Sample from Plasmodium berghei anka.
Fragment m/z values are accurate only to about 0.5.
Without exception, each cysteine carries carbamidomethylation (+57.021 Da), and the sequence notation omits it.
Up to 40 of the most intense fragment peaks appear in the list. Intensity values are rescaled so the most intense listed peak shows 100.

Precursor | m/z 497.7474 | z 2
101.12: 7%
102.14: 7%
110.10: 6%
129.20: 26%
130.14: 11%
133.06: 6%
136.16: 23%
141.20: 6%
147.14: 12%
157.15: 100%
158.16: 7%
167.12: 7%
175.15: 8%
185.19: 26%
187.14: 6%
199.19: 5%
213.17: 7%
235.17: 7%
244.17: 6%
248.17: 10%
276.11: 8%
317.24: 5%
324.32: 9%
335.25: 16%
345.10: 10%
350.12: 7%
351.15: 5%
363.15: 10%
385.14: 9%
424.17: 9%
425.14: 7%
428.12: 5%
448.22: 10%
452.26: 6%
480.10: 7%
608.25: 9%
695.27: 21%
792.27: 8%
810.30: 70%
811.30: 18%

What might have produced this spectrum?
AIDSCLSTK
Chance of being right: 0.99
Other possibilities: -

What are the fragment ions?
157.15 [a2] | 810.30 [y7] | 185.19 [b2] | 695.27 [y6] | 811.30 [y7 iso1] | 335.25 [y3] | 147.14 [y1] | 248.17 [y2] | 448.22 [y4] | 608.25 [y5] | 792.27 [y7-H2O] | 167.12 [b2-H2O] | 317.24 [y3-H2O]

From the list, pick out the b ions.
b2.

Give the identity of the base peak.
Peak m/z 157.15 -> a2: the first 2 residues (AI), charge 1+, minus CO.

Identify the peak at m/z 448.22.
That's y4 at m/z 448.22, in other words the last 4 residues (LSTK), charge 1+.